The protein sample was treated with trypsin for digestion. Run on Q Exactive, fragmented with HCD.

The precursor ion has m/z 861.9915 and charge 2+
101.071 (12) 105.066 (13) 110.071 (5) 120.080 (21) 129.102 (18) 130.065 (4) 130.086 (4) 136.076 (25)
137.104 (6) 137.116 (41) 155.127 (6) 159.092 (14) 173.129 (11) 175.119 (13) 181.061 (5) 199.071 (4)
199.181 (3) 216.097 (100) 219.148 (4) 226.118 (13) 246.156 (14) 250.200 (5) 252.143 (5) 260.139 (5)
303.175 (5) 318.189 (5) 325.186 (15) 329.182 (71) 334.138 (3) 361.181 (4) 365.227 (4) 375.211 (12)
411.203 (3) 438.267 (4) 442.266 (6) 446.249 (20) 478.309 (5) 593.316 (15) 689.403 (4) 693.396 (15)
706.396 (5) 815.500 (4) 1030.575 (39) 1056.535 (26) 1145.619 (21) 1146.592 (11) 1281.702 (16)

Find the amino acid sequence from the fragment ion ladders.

The precursor has m/z 861.9915 and charge 2+, which gives a neutral mass of 1721.968 Da.

Reading from the C-terminal end, the y series starts at water plus a proton (19.018):
y1 155.127: +136.109 = K(+8.01)
y2 318.189: +163.062 = Y
y3 375.211: +57.022 = G
y4 446.249: +71.038 = A
y5 593.316: +147.067 = F
y6 706.396: +113.080 = L/I
y ion 1030.575: +324.179 = a stretch that the mass alone does not identify
y ion 1145.619: +115.044 = D
Intact peptide (MH+) less the final y ion: 577.36 = a stretch that the mass alone does not identify

b fragments, read from the N-terminus, starting with one proton (1.007):
b2 216.097: +215.090 = a gap consistent with N + T, or Q + S
b3 329.182: +113.085 = L/I
b4 442.266: +113.084 = L/I
b ion 693.396: +251.130 = a stretch that the mass alone does not identify

The complement of y 1145.619 lies 136.10 from b 442.266: K(+8.01)

So far the sequence reads [215.090 Da]LLK[+8.0142]D[324.179 Da]LFAGYK[+8.0142], with masses in place of the unread parts. L is written for L/I.

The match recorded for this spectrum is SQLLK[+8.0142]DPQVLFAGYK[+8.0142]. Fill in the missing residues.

215.090: SQ, 215.091 by calculation
324.179: PQV, 324.180 by calculation
Calculated mass 1721.969 Da; observed 1721.968 Da.

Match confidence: very high, 99%
Labelled peaks:
mz,ion
155.127,y1+ +K[+8.0142]
318.189,y2+ +Y
375.211,y3+ +G
446.249,y4+ +A
593.316,y5+ +F
706.396,y6+ +L
1030.575,y9+ +PQV
1145.619,y10+ +D
1281.702,y11+ +K[+8.0142]
216.097,b2+ +SQ
329.182,b3+ +L
442.266,b4+ +L
693.396,b6+ +K[+8.0142]D
137.116,y1-H2O+
199.071,b2-NH3+
226.118,int. PQ
250.200,int. LK[+8.0142]
252.143,int. K[+8.0142]D
325.186,int. PQV
365.227,int. LK[+8.0142]D
438.267,int. PQVL
478.309,int. LLK[+8.0142]D
101.071,Q immonium
120.080,F immonium
136.076,Y immonium